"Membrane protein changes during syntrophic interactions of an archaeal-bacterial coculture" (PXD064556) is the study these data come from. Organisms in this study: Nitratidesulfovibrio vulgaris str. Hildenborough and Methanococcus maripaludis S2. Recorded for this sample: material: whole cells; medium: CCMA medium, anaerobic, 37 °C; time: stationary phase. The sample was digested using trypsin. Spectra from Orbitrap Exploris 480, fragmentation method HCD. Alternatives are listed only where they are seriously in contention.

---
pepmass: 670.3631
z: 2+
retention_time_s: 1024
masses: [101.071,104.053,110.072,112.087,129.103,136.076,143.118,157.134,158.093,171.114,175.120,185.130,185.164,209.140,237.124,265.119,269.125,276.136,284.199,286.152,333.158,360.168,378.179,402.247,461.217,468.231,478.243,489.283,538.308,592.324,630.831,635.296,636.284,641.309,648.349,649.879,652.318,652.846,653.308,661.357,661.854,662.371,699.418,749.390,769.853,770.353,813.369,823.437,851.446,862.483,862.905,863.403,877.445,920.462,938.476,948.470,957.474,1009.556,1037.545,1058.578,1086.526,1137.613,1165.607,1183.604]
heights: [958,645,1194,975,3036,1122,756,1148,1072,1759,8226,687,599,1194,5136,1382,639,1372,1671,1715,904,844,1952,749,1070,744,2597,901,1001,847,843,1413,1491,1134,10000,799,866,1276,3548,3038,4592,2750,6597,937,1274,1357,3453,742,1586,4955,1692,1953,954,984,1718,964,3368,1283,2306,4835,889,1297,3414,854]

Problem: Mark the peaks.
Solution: 175.120 (y1); 402.247 (y3); 489.283 (y4); 699.418 (y6); 862.483 (y7); 538.308 (y9++); 265.119 (b2); 478.243 (b4); 641.309 (b5); 851.446 (b7); 938.476 (b8); 1037.545 (b9); 1165.607 (b10); 158.093 (y1-NH3); 286.152 (y2-NH3); 1058.578 (y9-NH3); 461.217 (b4-NH3); 920.462 (b8-H2O); 237.124 (a2); 1009.556 (a9); 1137.613 (a10); 661.357 (precursor-H2O++); 661.854 (precursor-NH3++); 101.071 (imm Q); 112.087 (imm R-NH3); 136.076 (imm Y)

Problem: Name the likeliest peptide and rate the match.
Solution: TYGRYPISVQR
Probability: 99%
Other contenders: none found
Likely co-fragmented peptide: VAIVSGGGSGHEPMHGGFVGR/3 at m/z 670.00, with 171.114 (b2); 284.199 (b3); 592.324 (y6); 957.474 (y9); 1086.526 (y10)